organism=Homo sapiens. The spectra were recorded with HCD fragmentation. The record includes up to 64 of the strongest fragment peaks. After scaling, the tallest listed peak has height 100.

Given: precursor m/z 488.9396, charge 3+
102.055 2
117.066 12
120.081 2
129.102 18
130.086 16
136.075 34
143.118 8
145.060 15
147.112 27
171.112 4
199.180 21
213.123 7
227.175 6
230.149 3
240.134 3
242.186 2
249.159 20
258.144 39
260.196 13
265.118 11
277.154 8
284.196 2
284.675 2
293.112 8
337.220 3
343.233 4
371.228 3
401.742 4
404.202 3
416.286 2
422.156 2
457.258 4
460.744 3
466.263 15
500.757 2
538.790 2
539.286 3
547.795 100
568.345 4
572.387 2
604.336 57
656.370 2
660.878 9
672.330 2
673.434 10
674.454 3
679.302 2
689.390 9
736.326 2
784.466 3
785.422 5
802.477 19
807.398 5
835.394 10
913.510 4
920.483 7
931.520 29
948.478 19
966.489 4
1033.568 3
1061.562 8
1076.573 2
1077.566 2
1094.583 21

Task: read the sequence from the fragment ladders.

The precursor appears at m/z 488.9396 with charge 3+; its neutral mass is 1463.797 Da.

Beginning at water plus a proton (19.018), read the y ions from the C-terminus:
y1 147.112: +128.094 = K
y2 260.196: +113.084 = L/I
y? 416.286: +156.090 = possibly R, or G + V (order not shown)
y? 572.387: +156.101 = R
y? 673.434: +101.047 = T
y? 802.477: +129.043 = E
y? 931.520: +129.043 = E
y? 1094.583: +163.063 = Y
Final y -> MH+: 370.22 = an unresolved gap

b ladder, starting at 1.007 for a proton, read from the N-terminus:
b2 145.060: +144.053 = possibly G + S (order not shown)
b3 258.144: +113.084 = L/I
b4 371.228: +113.084 = L/I

Sequence with mass gaps: <gap 144.053>LLYEETR<gap 156.090>LK. L is written for L/I.

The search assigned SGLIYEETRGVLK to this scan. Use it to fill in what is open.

- SG: calculated 144.053, observed 144.053
- GV: calculated 156.090, observed 156.090
The whole peptide comes to 1463.798 Da, against 1463.797 measured.

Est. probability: 99%
Interpreted peaks:
547.795 → y9^2
604.336 → y10^2
258.144 → b3
136.075 → Y immonium
931.520 → y8
147.112 → y1
1094.583 → y9
199.180 → int LI-28
249.159 → int IY-28
802.477 → y7
129.102 → y1-18
130.086 → y1-17
145.060 → b2
466.263 → y8^2
260.196 → y2
117.066 → a2
265.118 → int YE-28
673.434 → y6
660.878 → y11^2
689.390 → y12^2
293.112 → int YE
277.154 → int IY
143.118 → int GL-28
227.175 → int LI
401.742 → y7^2
913.510 → y8-18
171.112 → int GL
343.233 → a4
457.258 → y8-18^2
539.286 → y9-17^2
337.220 → y6^2
240.134 → b3-18
230.149 → a3
784.466 → y7-18
371.228 → b4
284.196 → int GLI
102.055 → E immonium
416.286 → y4
242.186 → y2-18
538.790 → y9-18^2
572.387 → y5
1076.573 → y9-18
422.156 → int YEE